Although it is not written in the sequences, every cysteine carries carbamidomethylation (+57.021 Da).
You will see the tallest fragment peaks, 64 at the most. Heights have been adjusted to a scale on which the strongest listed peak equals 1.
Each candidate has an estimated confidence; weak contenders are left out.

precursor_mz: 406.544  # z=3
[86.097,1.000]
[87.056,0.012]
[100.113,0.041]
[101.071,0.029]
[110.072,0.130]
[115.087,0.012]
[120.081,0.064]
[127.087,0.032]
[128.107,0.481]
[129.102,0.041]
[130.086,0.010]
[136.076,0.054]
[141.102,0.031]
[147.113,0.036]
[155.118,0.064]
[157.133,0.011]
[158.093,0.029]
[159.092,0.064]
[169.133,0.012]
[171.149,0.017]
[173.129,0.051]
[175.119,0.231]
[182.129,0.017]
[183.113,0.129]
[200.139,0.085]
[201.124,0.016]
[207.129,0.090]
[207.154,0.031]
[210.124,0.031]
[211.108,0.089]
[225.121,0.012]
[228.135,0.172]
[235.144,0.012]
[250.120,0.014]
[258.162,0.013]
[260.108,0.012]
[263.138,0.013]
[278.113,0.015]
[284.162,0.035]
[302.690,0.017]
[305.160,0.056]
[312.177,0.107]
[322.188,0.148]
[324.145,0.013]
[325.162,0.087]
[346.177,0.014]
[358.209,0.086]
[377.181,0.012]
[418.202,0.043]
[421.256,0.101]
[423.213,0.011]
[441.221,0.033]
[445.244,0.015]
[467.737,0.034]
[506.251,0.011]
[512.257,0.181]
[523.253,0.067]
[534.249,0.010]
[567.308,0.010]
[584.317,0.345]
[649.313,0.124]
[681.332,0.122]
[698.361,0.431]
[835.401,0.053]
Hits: {"(+42.01)-IQVWHAEHR": 0.99}
Elemental formula: C55H80N18O14
Calculated mass: 1216.6101 Da
Bond coverage: 7 of 8
Protein: Ezrin (EZR, P15311)
Position in protein: 172-180
Precursor neutral mass: 1216.610 Da
Labelled peaks: 86.097 -> immonium L/I | 101.071 -> immonium Q | 110.072 -> immonium H | 128.107 -> a1 | 158.093 -> y1-NH3 | 159.092 -> immonium W | 175.119 -> y1 | 200.139 -> QV-CO internal | 228.135 -> QV internal | 284.162 -> b2 | 312.177 -> y2 | 324.145 -> WH internal | 325.162 -> y5^2 | 418.202 -> y6^2 | 423.213 -> y3-H2O | 441.221 -> y3 | 467.737 -> y7^2 | 512.257 -> y4 | 523.253 -> y8-NH3^2 | 649.313 -> y5 | 835.401 -> y6

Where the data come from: Derived from Homo sapiens. Recorded for this sample: strain: OVISE; material: cultured cells; genotype: ARID1A mutant with tet-inducible wild-type ARID1A; treatment: doxycycline (ARID1A induction); dose: 1 µg/ml; time: 96 h; medium: RPMI 1640 with 10% fetal calf serum. Proteins were proteolysed with trypsin. The peptide ions were fragmented by HCD.